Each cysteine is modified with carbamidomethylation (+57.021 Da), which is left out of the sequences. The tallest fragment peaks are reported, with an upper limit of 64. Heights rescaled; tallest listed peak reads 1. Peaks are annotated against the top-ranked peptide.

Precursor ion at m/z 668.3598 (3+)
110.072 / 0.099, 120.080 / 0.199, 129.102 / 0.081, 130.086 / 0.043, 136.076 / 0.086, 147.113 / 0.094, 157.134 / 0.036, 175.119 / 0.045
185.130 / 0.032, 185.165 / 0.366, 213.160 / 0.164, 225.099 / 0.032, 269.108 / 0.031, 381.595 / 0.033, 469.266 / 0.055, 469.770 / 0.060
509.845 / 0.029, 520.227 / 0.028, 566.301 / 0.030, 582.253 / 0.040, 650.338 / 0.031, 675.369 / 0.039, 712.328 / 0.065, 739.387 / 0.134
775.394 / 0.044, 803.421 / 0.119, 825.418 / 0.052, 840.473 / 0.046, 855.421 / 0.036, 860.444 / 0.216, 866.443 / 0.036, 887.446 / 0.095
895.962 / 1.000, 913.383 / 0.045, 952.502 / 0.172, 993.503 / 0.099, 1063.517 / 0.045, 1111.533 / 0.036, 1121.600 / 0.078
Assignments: 175.119 (y1), 712.328 (y5), 825.418 (y6), 993.503 (y8), 675.369 (y11++), 739.387 (y12++), 803.421 (y13++), 860.444 (y14++), 895.962 (y15++), 952.502 (y16++), 213.160 (b2), 887.446 (y15-NH3++), 185.165 (a2), 157.134 (internal IA-CO), 185.130 (internal IA), 120.080 (immonium F)
ID: VIANQQSRLPALQMFMR
Est. probability: 99%
Elemental formula: C87H147N27O23S2
Error: -1.4 ppm
Protein: 55 kDa erythrocyte membrane protein (Mpp1, P70290)
Position in protein: 148-164

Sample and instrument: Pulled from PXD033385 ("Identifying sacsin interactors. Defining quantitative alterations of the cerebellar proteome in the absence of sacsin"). The study covers Homo sapiens and Mus musculus. Proteolysis: trypsin. Acquired with HCD fragmentation.